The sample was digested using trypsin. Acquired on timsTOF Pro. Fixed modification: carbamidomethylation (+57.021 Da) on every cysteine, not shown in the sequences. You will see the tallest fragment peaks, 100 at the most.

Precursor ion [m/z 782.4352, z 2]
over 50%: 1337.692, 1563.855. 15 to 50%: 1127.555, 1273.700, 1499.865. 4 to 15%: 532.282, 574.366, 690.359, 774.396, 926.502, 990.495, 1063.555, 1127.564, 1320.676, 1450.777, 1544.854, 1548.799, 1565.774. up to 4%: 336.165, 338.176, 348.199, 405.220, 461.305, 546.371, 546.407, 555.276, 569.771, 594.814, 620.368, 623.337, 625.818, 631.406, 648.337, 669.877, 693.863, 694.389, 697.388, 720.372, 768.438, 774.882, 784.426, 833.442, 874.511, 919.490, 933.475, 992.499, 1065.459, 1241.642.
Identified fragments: 532.28 is y4+ | 690.36 is y6+ +AS | 933.48 is y9+ +TAA | 990.50 is y10+ +G | 1127.56 is y11+ +H | 1337.69 is y13+ +PI | 1450.78 is y14+ +L | 574.37 is b5+ | 874.51 is b9+ | 926.50 is y10-CH4SO+ | 1063.56 is y11-CH4SO+ | 555.28 is y11-H2O++ | 1273.70 is y13-CH4SO+ | 1320.68 is y13-NH3+ | 546.37 is a5+ | 1563.86 is precursor+ | 348.20 is internal PIH | 405.22 is internal PIHG
Rank 1: ILPIHGTAAASLPM[+15.9949]R
Match probability: 0.99
Elemental formula: C69H118N20O19S; Explained intensity: 71%; From protein: Vitellogenin-1-like (LOC116055247, A0A8D0DBR7); Residues whose order the peaks leave open: P3-I4, T7-A9, A10-S11, L12-R15